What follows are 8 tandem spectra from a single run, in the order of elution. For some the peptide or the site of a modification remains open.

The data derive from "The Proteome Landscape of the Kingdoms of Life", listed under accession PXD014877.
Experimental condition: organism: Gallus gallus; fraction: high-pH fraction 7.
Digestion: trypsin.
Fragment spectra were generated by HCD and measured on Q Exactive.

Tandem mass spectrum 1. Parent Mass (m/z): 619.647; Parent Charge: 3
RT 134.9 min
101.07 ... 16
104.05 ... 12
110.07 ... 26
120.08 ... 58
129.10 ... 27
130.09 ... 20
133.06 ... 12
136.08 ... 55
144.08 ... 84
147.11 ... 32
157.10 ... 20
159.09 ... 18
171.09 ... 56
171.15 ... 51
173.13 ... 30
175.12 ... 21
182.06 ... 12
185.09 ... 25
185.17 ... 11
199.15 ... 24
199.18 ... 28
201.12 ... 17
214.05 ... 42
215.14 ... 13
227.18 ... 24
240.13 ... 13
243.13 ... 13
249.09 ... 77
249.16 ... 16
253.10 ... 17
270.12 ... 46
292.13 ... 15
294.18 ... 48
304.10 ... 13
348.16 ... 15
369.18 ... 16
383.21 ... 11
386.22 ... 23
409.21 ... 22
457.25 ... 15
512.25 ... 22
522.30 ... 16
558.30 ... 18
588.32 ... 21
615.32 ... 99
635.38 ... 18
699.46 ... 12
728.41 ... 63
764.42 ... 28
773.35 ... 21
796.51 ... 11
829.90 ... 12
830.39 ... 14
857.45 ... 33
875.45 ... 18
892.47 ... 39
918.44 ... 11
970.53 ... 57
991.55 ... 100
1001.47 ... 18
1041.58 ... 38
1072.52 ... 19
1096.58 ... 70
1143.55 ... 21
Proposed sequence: VVIGMDVAASEFYRDGK
Assignment confidence: strong, 90%
Elemental formula: C82H129N21O26S; Calculated monoisotopic mass: 1855.9138 Da; Explained intensity: 25%; Cleavages seen: 6 of 16; Source protein: Alpha-enolase (ENO1, P51913); Neutral mass: 1855.919 Da; Order not shown by the fragments: G4-D6, S10-G16
Fragment matches:
* 615.32 = b_6
* 120.08 = imm(F)
* 136.08 = imm(Y)
* 171.15 = a_2
* 147.11 = y_1
* 129.10 = y_1-H2O
* 199.15 = b_2
* 1143.55 = y_10
* 773.35 = y_14++
* 130.09 = y_1-NH3
* 1001.47 = y_8
* 457.25 = y_4-H2O
* 304.10 = int GMD
* 104.05 = imm(M)
* 829.90 = y_15++

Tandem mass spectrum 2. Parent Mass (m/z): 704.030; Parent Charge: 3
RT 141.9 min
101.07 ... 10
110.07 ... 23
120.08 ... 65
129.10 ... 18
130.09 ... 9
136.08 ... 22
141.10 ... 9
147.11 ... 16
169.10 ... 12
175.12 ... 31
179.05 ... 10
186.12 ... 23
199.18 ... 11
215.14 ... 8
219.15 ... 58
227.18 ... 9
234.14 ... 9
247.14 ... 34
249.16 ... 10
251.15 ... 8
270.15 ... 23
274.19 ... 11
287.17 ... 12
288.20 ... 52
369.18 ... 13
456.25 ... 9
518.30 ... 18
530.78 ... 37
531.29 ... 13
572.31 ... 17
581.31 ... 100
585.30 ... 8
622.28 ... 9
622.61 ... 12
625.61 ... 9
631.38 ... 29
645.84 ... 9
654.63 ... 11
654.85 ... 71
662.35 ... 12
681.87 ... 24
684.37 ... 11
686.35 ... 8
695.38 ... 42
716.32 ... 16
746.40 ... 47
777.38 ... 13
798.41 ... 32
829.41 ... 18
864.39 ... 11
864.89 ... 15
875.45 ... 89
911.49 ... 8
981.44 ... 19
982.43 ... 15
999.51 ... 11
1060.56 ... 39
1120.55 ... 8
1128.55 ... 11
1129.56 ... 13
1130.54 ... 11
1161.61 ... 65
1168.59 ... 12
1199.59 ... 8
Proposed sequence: ERVEAVNLAEGIIHDTESK
Assignment confidence: strong, 90%
Elemental formula: C89H148N26O33; Calculated monoisotopic mass: 2109.0702 Da; Explained intensity: 16%; Cleavages seen: 11 of 18; Source protein: Stress-70 protein, mitochondrial (HSPA9, Q5ZM98); Neutral mass: 2109.068 Da; Order not shown by the fragments: E1-A5, H14-E17
Fragment matches:
* 798.41 = b_7
* 110.07 = imm(H)
* 129.10 = y_1-H2O
* 829.41 = y_7
* 147.11 = y_1
* 716.32 = y_6
* 1129.56 = y_10 isotope
* 1168.59 = b_11
* 684.37 = b_6
* 999.51 = y_9
* 1128.55 = y_10
* 234.14 = y_2
* 130.09 = y_1-NH3
* 456.25 = b_8++
* 1199.59 = y_11
* 911.49 = b_8
* 585.30 = b_5

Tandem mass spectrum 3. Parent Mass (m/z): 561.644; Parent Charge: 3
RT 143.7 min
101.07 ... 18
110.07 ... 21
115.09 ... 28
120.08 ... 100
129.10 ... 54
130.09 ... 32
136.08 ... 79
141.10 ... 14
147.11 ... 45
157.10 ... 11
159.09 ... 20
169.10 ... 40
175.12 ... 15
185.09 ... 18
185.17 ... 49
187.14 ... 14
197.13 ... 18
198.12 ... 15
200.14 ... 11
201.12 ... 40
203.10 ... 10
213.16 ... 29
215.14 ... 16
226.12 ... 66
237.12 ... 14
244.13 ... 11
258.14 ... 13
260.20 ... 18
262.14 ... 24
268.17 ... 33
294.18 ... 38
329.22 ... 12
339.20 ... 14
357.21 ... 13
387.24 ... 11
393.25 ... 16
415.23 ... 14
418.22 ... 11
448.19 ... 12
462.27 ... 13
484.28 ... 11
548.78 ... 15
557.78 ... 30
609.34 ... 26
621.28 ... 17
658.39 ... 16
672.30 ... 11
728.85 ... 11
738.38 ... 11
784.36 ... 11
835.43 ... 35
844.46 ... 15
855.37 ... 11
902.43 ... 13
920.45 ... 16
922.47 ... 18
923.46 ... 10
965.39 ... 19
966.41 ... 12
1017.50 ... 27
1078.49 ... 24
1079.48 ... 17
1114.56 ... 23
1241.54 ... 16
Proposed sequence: VIVSGLPPSGSWQDLK
Assignment confidence: moderate, 75%
Alternatives: VLVSGLPPSGSWQDLK [very weak, 10%]
Leucine and isoleucine cannot be told apart here.
Neutral mass: 1681.910 Da
Fragment matches for the leading candidate:
* 226.12 = int VSG-H2O
* 129.10 = y_1-H2O
* 185.17 = a_2
* 147.11 = y_1
* 268.17 = int GLP
* 130.09 = y_1-NH3
* 557.78 = y_10++
* 213.16 = b_2
* 1017.50 = y_9
* 1114.56 = y_10
* 159.09 = imm(W)
* 101.07 = imm(Q)
* 260.20 = y_2
* 920.45 = y_8
* 548.78 = y_10-H2O++
* 902.43 = y_8-H2O
* 258.14 = int SGL
* 357.21 = y_3-H2O
* 244.13 = int VSG
Probably co-isolated: TTLPAFQSPEFSVTR, charge 3, m/z 560.96; its peaks: y_1 175.12, b_2 203.10, y_4 462.27, b_5 484.28, y_5 609.34, y_6 738.38, y_7 835.43, y_8 922.47

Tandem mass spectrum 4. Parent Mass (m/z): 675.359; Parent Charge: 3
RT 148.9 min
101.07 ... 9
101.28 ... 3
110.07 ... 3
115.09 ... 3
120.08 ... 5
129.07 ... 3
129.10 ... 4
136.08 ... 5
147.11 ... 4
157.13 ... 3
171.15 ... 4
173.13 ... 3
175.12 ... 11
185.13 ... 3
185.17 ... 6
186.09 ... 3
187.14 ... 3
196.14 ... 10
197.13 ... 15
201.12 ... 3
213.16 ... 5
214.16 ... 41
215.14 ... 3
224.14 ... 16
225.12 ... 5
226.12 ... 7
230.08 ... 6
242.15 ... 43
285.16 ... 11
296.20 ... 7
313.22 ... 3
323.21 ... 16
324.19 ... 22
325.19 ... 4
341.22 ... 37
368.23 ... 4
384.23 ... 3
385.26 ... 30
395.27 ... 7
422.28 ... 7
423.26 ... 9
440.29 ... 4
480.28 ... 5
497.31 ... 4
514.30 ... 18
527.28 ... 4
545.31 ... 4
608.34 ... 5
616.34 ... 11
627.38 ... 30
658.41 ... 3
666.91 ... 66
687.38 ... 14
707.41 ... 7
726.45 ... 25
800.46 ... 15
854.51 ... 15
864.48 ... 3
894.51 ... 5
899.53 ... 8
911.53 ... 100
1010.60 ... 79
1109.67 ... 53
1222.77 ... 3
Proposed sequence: LADQVMQNPQVLAALQER
Assignment confidence: strong, 90%
Elemental formula: C86H146N26O28S; Calculated monoisotopic mass: 2023.0521 Da; Explained intensity: 11%; Cleavages seen: 9 of 17; Neutral mass: 2023.055 Da; Order not shown by the fragments: L1-A2, D3-V5, M6-P9, L15-E17
Fragment matches:
* 514.30 = y_9++
* 800.46 = y_7
* 687.38 = y_6
* 175.12 = y_1
* 616.34 = y_5
* 101.07 = imm(Q)
* 899.53 = y_8
* 527.28 = b_5
* 545.31 = y_4
* 185.13 = b_2
* 157.13 = a_2

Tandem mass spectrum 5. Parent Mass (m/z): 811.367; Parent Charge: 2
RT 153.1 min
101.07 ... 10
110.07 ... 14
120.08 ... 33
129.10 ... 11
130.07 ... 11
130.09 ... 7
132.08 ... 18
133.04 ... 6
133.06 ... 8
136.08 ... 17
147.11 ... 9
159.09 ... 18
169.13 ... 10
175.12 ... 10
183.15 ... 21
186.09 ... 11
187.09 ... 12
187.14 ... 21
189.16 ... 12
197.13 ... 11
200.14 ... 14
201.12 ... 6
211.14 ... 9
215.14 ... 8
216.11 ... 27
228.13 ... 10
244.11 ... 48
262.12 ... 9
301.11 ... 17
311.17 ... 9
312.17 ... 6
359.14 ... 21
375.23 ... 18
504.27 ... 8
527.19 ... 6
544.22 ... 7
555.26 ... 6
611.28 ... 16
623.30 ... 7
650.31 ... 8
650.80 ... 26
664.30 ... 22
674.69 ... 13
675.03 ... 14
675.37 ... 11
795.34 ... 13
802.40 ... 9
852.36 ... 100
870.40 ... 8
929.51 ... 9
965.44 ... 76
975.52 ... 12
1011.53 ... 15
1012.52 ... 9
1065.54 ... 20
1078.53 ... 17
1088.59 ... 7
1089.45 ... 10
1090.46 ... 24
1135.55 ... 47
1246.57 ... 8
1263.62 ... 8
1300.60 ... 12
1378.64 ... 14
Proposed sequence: GWDQGLLGMC(+57.02)IDEK
Assignment confidence: strong, 90%
Elemental formula: C69H108N18O23S2; Calculated monoisotopic mass: 1620.7276 Da; Explained intensity: 50%; Cleavages seen: 10 of 13; Source protein: peptidylprolyl isomerase (A0A3B6EPG8); Neutral mass: 1620.719 Da; Order not shown by the fragments: G1-W2, I11-E13
Fragment matches:
* 852.36 = y_7
* 965.44 = y_8
* 244.11 = b_2
* 1135.55 = y_10
* 216.11 = a_2
* 664.30 = y_5
* 359.14 = b_3
* 159.09 = imm(W)
* 1078.53 = y_9
* 301.11 = int DQG
* 1378.64 = y_12
* 795.34 = y_6
* 129.10 = y_1-H2O
* 186.09 = int QG
* 101.07 = imm(Q)
* 147.11 = y_1
* 504.27 = y_4
* 1246.57 = y_11-NH3
* 1263.62 = y_11
* 130.09 = y_1-NH3
* 623.30 = y_11-H2O++
* 544.22 = b_5
* 133.04 = imm(C(cam))
* 527.19 = b_5-NH3

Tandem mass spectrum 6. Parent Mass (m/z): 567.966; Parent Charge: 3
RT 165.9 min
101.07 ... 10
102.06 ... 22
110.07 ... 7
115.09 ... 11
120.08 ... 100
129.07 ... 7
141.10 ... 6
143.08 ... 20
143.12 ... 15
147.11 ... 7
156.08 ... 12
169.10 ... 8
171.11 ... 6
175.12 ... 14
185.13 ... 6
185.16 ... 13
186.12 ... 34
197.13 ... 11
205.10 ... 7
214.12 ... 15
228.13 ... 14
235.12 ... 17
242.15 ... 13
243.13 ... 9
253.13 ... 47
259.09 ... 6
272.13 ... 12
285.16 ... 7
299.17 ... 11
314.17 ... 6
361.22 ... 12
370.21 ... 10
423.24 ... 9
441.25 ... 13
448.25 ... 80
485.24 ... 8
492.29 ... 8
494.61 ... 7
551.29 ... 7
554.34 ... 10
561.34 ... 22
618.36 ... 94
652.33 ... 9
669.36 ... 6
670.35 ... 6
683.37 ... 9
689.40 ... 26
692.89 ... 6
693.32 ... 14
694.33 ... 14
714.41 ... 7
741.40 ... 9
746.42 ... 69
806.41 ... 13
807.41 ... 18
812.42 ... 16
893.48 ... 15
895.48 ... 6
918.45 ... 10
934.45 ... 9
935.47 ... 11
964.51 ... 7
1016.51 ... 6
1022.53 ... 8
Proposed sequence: NVAAEIAVQLC(+57.02)ESVAK
Assignment confidence: strong, 90%
Elemental formula: C72H124N20O25S; Calculated monoisotopic mass: 1700.8767 Da; Explained intensity: 14%; Cleavages seen: 7 of 15; Neutral mass: 1700.876 Da; Order not shown by the fragments: N1-V2, A4-E5, I6-A7, V8-Q9, C11-A15
Fragment matches:
* 186.12 = a_2
* 102.06 = imm(E)
* 214.12 = b_2
* 693.32 = y_6
* 806.41 = y_7
* 101.07 = imm(Q)
* 652.33 = b_7-NH3
* 485.24 = b_5
* 147.11 = y_1
* 285.16 = b_3
* 669.36 = b_7
* 1016.51 = y_9-NH3

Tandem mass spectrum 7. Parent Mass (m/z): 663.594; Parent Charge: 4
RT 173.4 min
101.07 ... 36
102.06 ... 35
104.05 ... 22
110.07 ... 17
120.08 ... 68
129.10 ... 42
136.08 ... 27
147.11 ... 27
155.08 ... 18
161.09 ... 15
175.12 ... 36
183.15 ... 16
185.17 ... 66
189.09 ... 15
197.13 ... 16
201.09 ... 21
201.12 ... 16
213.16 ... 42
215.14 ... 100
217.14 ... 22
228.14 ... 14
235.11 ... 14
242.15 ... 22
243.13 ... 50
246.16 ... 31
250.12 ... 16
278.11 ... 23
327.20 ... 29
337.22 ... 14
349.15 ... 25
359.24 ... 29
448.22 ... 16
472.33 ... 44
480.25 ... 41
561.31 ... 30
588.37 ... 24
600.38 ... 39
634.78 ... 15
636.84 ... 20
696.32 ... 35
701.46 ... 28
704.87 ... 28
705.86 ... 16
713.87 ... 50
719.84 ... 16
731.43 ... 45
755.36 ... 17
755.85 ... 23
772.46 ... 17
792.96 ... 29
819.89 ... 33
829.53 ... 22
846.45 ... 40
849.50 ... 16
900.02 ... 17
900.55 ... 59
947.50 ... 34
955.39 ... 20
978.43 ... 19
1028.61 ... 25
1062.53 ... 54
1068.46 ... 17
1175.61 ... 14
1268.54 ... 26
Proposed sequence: no peptide assigned
Neutral mass: 2650.347 Da
Several fragments fit a peptide of similar m/z: VLNYAPGPLDTDMQLLAR, charge 3, m/z 663.02; its peaks: y_1 175.12, b_2 213.16, y_2 246.16, b_3 327.20, y_3 359.24, y_4 472.33, b_5 561.31, y_5 600.38, y_6 731.43, y_7 846.45, y_8 947.50, y_9 1062.53, y_10 1175.61

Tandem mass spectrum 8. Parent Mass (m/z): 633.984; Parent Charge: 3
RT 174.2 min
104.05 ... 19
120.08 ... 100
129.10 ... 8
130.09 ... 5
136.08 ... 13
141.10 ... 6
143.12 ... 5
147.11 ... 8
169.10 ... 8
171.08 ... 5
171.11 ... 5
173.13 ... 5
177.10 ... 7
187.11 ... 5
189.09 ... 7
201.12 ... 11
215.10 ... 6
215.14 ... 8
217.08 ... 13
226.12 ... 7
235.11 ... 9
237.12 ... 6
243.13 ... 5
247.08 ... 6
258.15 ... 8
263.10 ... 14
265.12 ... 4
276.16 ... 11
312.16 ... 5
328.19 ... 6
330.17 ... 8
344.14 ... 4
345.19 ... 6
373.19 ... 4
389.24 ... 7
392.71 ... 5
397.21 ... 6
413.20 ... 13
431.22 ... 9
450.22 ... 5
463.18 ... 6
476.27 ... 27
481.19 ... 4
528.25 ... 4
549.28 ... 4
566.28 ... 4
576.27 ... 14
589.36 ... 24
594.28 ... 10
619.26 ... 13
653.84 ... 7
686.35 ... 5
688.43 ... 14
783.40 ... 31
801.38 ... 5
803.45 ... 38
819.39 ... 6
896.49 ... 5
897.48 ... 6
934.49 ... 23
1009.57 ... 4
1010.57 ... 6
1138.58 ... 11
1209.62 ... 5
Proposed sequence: TDITYPAGFMDVISIEK
Assignment confidence: very strong, 99%
Elemental formula: C86H134N18O28S; Calculated monoisotopic mass: 1898.9336 Da; Explained intensity: 78%; Cleavages seen: 15 of 16; Neutral mass: 1898.930 Da; Order not shown by the fragments: T1-D2
Fragment matches:
* 120.08 = imm(F)
* 803.45 = y_7
* 476.27 = y_4
* 589.36 = y_5
* 934.49 = y_8
* 104.05 = imm(M)
* 576.27 = b_5-H2O
* 688.43 = y_6
* 413.20 = b_4-H2O
* 217.08 = b_2
* 619.26 = int PAGFMD
* 136.08 = imm(Y)
* 201.12 = int IS
* 1138.58 = y_10
* 276.16 = y_2
* 594.28 = b_5
* 431.22 = b_4
* 147.11 = y_1
* 129.10 = y_1-H2O
* 258.15 = y_2-H2O
* 330.17 = b_3
* 169.10 = int PA
* 215.14 = int IT
* 226.12 = int PAG
* 653.84 = y_12++
* 189.09 = a_2
* 389.24 = y_3
* 247.08 = int MD
* 215.10 = int DV
* 819.39 = b_8
* 141.10 = int PA-CO
* 237.12 = int TY-CO
* 328.19 = int DVI
* 187.11 = int DV-CO
* 130.09 = y_1-NH3
* 801.38 = b_8-H2O
* 173.13 = int IS-CO
* 1209.62 = y_11
* 243.13 = int IE
* 312.16 = b_3-H2O
* 373.19 = int PAGF
* 265.12 = int TY
* 566.28 = a_5